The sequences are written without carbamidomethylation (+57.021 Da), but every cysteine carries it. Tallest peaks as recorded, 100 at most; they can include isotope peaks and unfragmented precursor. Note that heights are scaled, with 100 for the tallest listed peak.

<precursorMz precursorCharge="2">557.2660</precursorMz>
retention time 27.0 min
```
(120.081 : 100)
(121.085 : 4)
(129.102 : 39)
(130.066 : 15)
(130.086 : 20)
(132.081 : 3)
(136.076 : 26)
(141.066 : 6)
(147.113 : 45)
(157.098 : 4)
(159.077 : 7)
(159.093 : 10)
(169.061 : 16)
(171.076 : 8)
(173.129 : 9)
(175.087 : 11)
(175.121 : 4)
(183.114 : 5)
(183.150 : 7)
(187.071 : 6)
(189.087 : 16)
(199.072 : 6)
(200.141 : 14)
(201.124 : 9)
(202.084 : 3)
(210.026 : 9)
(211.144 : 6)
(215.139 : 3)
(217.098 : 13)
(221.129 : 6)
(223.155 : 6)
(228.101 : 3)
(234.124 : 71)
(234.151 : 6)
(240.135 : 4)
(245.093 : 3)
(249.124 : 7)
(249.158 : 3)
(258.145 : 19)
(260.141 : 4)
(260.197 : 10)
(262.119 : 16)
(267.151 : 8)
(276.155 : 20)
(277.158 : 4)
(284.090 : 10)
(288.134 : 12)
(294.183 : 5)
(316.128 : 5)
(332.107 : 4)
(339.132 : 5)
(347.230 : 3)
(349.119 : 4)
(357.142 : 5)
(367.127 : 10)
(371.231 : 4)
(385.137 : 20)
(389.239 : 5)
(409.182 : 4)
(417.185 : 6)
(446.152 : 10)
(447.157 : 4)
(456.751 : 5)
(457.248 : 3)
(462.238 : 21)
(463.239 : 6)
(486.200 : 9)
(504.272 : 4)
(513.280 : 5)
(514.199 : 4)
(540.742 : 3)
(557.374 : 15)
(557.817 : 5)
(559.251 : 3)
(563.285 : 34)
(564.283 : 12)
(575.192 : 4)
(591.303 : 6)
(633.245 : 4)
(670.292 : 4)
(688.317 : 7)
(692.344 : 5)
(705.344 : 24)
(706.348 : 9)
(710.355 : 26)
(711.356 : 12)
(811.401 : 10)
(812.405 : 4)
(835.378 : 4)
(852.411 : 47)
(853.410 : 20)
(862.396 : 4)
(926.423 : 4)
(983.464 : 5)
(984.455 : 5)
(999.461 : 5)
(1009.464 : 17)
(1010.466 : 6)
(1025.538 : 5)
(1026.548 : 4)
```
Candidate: NFFNSDEIK - 99%
Modified residues: none | Chemical formula: C50H72N12O17 | Calculated mass: 1112.5138 Da | Error: +3.2 ppm | Explained intensity: 42% | Bond coverage: 8 of 8 | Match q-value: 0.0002 | Residues whose order the peaks leave open: none
Peaks accounted for: 120.08 (F immonium), 234.12 (a2), 852.41 (y7), 147.11 (y1), 129.10 (y1-H2O), 705.34 (y6), 130.09 (y1-NH3), 853.41 (y7 iso1), 262.12 (b2), 260.20 (y2), 446.15 (int(NSDE)), 706.35 (y6 iso1), 688.32 (y6-NH3), 591.30 (y5), 389.24 (y3), 999.46 (y8), 121.09 (F immonium iso1), 371.23 (y3-H2O), 504.27 (y4), 332.11 (int(SDE)), 835.38 (y7-NH3), 409.18 (b3), 447.16 (int(NSDE) iso1), 245.09 (b2-NH3)
Probable second peptide in the scan: EGDTFTWEK (2+, m/z 556.75): 187.07 (b2), 276.16 (y2), 462.24 (y3), 563.29 (y4), 710.36 (y5), 811.40 (y6), 926.42 (y7)

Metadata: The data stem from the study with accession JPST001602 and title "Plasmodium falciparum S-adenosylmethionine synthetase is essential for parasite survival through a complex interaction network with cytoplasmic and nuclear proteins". The study characterises S-adenosylmethionine synthetase (PfSAMS) of Plasmodium falciparum with a conditional knockdown and proximity-dependent biotin identification (BioID). Parasite lines expressing PfSAMS fused to GFP-BirA were biotin-labelled, and biotinylated proteins from schizonts or gametocytes were enriched on streptavidin and compared with controls to define the PfSAMS interaction network. Sample details: organism: Plasmodium falciparum; strain: NF54; extract: streptavidin pull-down of biotinylated proteins; method: nanoLC-MS/MS Orbitrap Exploris 480 DDA positive mode. Enzymatic digestion was performed using trypsin. Which fragmentation method? HCD.